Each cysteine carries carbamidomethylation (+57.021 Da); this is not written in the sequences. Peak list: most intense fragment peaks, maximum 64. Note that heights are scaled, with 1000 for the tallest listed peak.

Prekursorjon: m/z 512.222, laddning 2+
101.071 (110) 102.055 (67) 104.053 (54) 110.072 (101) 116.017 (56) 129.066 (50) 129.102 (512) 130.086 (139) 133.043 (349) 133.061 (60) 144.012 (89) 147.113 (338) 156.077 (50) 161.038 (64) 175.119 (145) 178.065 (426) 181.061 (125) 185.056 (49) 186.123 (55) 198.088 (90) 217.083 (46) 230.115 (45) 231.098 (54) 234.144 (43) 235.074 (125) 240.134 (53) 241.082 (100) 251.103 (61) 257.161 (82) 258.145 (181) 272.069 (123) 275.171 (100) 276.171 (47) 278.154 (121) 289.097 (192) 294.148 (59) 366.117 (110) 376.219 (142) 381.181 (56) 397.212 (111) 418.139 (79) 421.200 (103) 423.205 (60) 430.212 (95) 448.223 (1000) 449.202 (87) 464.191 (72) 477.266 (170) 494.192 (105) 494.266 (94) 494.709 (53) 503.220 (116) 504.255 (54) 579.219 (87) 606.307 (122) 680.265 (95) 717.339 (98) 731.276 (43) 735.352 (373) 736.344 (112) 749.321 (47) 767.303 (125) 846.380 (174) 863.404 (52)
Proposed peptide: CQEETTQK [0.99]
Chemical formula: C39H66N12O18S
Monoisotopic mass: 1022.4339 Da
Stretches of unproven order: none
Peak identities: 101.071: imm Q, 102.055: imm E, 129.102: y1-H2O, 130.086: y1-NH3, 133.043: a1, 147.113: y1, 257.161: y2-H2O, 258.145: y2-NH3, 272.069: b2-NH3, 275.171: y2, 289.097: b2, 376.219: y3, 418.139: b3, 423.205: y7-H2O 2+, 477.266: y4, 503.220: precursor-H2O 2+, 606.307: y5, 717.339: y6-H2O, 735.352: y6, 846.380: y7-NH3, 863.404: y7

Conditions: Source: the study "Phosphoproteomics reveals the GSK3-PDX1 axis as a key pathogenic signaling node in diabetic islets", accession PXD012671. The study covers Homo sapiens and Mus musculus. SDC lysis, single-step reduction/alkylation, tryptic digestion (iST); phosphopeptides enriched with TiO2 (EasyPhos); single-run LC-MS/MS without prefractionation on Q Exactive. Experimental condition: material: pancreatic islets. enzyme=trypsin. Fragmentation: HCD; instrument: Q Exactive.